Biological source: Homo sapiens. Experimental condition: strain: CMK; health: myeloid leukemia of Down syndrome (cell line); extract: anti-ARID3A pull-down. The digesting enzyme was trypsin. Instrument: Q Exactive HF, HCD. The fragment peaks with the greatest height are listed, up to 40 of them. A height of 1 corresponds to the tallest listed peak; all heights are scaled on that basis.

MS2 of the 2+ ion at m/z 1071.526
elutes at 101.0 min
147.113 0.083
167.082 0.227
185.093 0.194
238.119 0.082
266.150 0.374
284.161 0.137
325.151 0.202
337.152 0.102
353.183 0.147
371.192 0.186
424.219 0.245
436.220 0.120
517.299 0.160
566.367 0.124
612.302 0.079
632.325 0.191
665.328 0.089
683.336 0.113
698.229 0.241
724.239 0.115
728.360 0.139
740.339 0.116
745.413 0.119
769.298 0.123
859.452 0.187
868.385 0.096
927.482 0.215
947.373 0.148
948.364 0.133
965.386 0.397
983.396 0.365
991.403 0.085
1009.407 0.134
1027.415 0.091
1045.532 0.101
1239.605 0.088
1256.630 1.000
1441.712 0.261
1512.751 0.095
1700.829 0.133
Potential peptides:
1. ASPSVSTAGQPNWNLDEQLK | 99%
Modified residues: none
Chemical formula: C92H144N26O33
Calculated monoisotopic mass: 2141.0389 Da
Explained intensity: 62%
Backbone bonds with an ion: 10 of 19
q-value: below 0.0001
Protein: AT-rich interactive domain-containing protein 3B (ARID3B, Q8IVW6)
Residues: 164-183
Fragment matches: y1 = 147.113; y4 = 517.299; y5 = 632.325; y6 = 745.413; y7 = 859.452; y8 = 1045.532; y10 = 1256.630; y12 = 1441.712; y13 = 1512.751; y15 = 1700.829; y10-NH3 = 1239.605; b3-H2O = 238.119; b4-H2O = 325.151; b5-H2O = 424.219; b7-H2O = 612.302; b8-H2O = 683.336; internal SP-H2O = 167.082; internal SP = 185.093; internal PSV-H2O = 266.150; internal PSV = 284.161; internal EQL-H2O = 353.183; internal EQL = 371.192; internal PNWNLD = 740.339